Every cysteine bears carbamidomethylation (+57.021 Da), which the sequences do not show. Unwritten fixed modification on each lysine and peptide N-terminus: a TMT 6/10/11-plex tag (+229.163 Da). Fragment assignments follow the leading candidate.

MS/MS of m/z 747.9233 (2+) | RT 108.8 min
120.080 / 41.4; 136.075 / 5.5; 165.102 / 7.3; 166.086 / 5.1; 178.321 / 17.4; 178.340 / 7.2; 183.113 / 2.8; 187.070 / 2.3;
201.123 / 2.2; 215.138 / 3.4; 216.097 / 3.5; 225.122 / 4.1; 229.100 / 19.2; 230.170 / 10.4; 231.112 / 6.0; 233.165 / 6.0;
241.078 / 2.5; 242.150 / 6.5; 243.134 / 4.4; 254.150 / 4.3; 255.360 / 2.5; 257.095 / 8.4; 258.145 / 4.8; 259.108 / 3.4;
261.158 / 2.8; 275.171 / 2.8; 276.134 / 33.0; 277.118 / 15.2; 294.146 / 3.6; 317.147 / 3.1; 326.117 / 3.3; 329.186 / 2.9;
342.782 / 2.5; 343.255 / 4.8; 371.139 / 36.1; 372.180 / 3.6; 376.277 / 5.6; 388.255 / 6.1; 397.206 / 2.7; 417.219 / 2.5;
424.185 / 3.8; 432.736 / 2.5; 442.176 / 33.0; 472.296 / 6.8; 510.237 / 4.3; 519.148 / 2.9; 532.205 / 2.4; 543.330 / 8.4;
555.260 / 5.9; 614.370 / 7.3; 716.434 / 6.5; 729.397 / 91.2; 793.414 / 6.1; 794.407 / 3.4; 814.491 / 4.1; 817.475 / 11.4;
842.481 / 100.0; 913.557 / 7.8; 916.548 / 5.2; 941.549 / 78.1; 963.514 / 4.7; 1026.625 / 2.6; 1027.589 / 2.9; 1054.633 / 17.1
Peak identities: 166.09 [y1] | 294.15 [y2] | 343.26 [b1] | 472.30 [b2] | 543.33 [b3] | 614.37 [b4] | 729.40 [b5] | 842.48 [b6] | 941.55 [b7] | 1054.63 [b8] | 276.13 [y2-H2O] | 277.12 [y2-NH3] | 424.19 [y3-NH3] | 814.49 [a6] | 913.56 [a7] | 187.07 [AD internal] | 233.17 [IF-CO internal] | 261.16 [IF internal] | 120.08 [F immonium] | 230.17 [intact tag]
Hits:
1. LEAADLVIFQF (99%)
Chemical formula: C69[13C]4H112N13[15N]O19
Calculated monoisotopic mass: 1493.8333 Da
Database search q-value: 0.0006
Measured neutral mass: 1493.832 Da

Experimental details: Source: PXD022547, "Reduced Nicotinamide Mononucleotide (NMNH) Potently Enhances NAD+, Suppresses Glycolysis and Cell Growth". organism=Homo sapiens. Peptides were produced with trypsin as the protease. Instrument = Orbitrap Fusion Lumos; fragmentation = HCD.